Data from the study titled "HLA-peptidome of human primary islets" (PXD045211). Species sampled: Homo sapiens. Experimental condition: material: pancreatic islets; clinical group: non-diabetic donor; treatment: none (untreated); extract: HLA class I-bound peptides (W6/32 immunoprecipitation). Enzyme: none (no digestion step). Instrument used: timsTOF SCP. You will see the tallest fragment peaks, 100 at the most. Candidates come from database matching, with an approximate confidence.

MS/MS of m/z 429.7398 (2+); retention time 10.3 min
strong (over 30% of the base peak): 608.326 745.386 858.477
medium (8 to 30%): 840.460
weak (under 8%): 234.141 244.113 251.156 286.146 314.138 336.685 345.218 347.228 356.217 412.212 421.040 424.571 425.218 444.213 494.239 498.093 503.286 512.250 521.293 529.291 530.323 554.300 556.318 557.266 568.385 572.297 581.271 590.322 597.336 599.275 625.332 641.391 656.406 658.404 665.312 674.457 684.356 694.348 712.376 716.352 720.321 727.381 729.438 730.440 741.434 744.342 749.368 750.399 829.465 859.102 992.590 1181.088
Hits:
- LHSSSLSK | secure, 99%
Molecular formula: C36H63N11O13; Share of listed intensity explained: 73%; Protein: Zinc finger protein 879 (ZNF879, B4DU55); Position in protein: 214-221; Species: Homo sapiens
Matched peaks: y2 234.141; b2 251.156; y3 347.228; b4 425.218; b5-H2O 494.239; y5-H2O 503.286; b5 512.250; y5 521.293; y6-H2O 590.322; a6 597.336; y6 608.326; b6 625.332; b7-H2O 694.348; b7 712.376; y7-H2O 727.381; y7 745.386; p 858.477